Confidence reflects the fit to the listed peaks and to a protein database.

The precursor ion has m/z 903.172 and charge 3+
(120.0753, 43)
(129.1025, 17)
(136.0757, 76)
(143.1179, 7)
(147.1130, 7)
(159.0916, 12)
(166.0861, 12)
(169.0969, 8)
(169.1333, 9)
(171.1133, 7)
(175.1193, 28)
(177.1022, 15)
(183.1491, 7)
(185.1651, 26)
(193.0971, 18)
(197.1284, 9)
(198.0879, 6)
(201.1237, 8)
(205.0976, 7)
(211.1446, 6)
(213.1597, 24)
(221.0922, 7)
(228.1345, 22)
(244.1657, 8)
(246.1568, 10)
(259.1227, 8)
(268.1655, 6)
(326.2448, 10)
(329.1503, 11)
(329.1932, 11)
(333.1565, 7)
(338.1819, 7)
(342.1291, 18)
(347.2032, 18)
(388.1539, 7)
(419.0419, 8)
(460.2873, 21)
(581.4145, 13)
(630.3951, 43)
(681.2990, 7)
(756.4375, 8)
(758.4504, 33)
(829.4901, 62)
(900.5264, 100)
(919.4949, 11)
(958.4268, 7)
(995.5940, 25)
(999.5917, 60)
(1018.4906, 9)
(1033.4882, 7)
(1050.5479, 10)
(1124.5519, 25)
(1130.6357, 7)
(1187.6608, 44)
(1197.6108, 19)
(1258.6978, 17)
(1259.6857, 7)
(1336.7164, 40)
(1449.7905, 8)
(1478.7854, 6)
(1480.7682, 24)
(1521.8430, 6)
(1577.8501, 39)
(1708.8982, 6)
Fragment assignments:
900.5264: y(9)
829.4901: y(8)
999.5917: y(10)
1187.6608: y(12)
630.3951: y(6)
1336.7164: b(12)
1577.8501: b(15)
758.4504: y(7)
175.1193: y(1)
185.1651: a(2)
995.5940: b(9)
213.1597: b(2)
460.2873: y(4)
342.1291: PED internal
347.2032: y(3)
1258.6978: y(13)
581.4145: b(5)
329.1932: y(3)-H2O
246.1568: y(2)
326.2448: b(3)
1449.7905: b(13)
1130.6357: y(11)
171.1133: VA internal
143.1179: VA-CO internal
1708.8982: b(16)
Likeliest peptide: VILVRPETSPEDIAGMVAAQGILTAR (0.99)
Share of listed intensity explained: 58%
Bond coverage: 17 of 25
From protein: Pyruvate, phosphate dikinase (MELA_01454, A0A564ZKJ7)
Protein positions: 426-451
Observed mass: 2706.494 Da
Order not shown by the fragments: V1-I2, V4-R5, P6-S9, P10-D12, G21-I22

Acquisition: In terms of species, the sample is from Candidatus Methylomirabilis lanthanidiphila. The sample: material: enriched S-layer patches from bioreactor enrichment culture; medium: nitrite mineral medium with methane; extract: S-layer enrichment (SDS boiling, ultracentrifugation). Protease used: trypsin. The data come from Q Exactive.